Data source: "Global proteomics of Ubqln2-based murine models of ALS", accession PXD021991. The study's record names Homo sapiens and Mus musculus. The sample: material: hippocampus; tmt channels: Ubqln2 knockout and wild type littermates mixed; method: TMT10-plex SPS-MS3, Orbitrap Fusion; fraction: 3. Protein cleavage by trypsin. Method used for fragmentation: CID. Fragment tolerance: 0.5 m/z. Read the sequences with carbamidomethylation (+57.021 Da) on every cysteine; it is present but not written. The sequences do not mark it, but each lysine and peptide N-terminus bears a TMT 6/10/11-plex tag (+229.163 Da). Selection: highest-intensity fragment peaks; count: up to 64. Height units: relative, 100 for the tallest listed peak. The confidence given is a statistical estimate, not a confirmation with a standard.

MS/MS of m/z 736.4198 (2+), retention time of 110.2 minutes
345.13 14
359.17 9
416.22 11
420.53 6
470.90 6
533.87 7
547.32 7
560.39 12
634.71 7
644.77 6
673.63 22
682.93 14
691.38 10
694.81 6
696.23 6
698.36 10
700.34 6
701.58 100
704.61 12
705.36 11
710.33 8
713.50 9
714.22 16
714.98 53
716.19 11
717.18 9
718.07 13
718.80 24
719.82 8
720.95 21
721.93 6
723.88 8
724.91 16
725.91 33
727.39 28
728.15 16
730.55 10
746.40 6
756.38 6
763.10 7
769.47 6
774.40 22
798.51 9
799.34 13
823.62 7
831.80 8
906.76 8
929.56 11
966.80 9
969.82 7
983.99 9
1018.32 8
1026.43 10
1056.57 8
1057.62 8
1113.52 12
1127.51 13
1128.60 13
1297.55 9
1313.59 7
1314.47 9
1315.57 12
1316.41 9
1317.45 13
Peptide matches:
1. DASGLTPLELAR (confidence 99%)
Modifications: only the fixed ones; Chemical formula: C61[13C]4H111N16[15N]O21; Calculated monoisotopic mass: 1470.8245 Da; Share of listed intensity explained: 21%; Bonds covered: 7 of 11; Organism: Mus musculus; Order not fixed by the main ion series: S3-G4, P7-E9, L10-A11
Annotation:
  345.13 b(1)
  359.17 y(3)
  416.22 b(2)
  560.39 b(4)
  698.36 y(6)
  727.39 prec-H2O++
  746.40 a(6)
  756.38 b(6)-H2O
  774.40 b(6)
  799.34 y(7)
  1056.57 y(10)
  1113.52 b(9)
  1127.51 y(11)
  1297.55 b(11)